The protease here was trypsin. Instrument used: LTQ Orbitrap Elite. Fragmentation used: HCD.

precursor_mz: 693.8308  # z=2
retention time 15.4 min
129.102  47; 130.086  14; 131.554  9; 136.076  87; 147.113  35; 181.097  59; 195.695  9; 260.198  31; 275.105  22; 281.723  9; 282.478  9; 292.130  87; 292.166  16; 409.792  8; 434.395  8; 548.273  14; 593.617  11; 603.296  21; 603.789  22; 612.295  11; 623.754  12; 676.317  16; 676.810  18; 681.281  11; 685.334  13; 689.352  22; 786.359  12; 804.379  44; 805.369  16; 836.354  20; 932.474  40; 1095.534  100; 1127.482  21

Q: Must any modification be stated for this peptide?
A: No, none to report.

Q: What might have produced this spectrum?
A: YQYKDENGELK - almost certain, 99%

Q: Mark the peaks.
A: {"y1": 147.11, "y2": 260.20, "y6": 689.35, "y7": 804.38, "y8": 932.47, "y9": 1095.53, "y9++": 548.27, "y10++": 612.30, "b2": 292.13, "b9": 1127.48, "y1-H2O": 129.10, "y1-NH3": 130.09, "y7-H2O": 786.36, "y10-H2O++": 603.30, "y10-NH3++": 603.79, "b2-NH3": 275.11, "b5-NH3": 681.28, "int YK": 292.17, "immonium Y": 136.08}

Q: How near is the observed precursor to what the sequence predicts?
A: The theoretical m/z is 693.8304, which gives an error of +0.5 ppm.